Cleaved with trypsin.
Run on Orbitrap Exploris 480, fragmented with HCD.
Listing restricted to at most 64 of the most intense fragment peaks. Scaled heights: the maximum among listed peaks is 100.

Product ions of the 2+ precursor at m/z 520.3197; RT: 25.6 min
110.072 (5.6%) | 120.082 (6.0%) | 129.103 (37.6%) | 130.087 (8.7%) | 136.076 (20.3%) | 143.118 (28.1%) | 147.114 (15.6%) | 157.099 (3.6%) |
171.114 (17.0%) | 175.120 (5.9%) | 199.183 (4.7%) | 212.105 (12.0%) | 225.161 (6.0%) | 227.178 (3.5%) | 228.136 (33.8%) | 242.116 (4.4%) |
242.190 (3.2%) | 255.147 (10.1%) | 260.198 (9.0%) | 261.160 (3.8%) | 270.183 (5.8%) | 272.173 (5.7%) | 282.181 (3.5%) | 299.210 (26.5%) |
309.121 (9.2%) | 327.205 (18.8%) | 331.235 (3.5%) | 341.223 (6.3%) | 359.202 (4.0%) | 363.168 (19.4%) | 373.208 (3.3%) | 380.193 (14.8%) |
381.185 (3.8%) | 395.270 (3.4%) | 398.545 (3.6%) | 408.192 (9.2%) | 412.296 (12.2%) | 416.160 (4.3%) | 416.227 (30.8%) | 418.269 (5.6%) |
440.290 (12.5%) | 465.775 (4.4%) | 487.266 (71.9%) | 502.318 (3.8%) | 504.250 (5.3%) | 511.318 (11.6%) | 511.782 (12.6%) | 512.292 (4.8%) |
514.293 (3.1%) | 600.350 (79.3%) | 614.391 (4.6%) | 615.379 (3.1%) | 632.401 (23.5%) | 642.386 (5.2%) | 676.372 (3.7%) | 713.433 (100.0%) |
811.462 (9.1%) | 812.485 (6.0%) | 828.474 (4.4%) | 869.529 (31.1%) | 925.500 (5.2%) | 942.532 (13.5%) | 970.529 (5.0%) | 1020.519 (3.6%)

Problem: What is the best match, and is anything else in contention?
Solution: GLGVLLAGSPR
Confidence: 99%

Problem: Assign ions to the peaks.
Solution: 129.10 -> int. GV-CO; 143.12 -> a2; 157.10 -> int. GV; 171.11 -> b2; 175.12 -> y1; 199.18 -> int. LL-CO; 227.18 -> int. LL; 228.14 -> b3; 242.12 -> int. GSP; 255.15 -> y2-NH3; 270.18 -> int. LGV; 272.17 -> y2; 299.21 -> a4; 327.21 -> b4; 359.20 -> y3; 412.30 -> a5; 416.23 -> y4; 440.29 -> b5; 487.27 -> y5; 511.32 -> parent-H2O^2+; 600.35 -> y6; 713.43 -> y7; 869.53 -> y9

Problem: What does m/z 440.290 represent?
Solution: The peak at m/z 440.290 comes from b5, that is, the first 5 residues (GLGVL), charge 1+.

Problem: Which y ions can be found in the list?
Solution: y1, y2, y3, y4, y5, y6, y7 and y9.

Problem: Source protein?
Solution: Calcium-transporting ATPase (DEACI_1038, A0A8S0Y282), residues 304 to 314.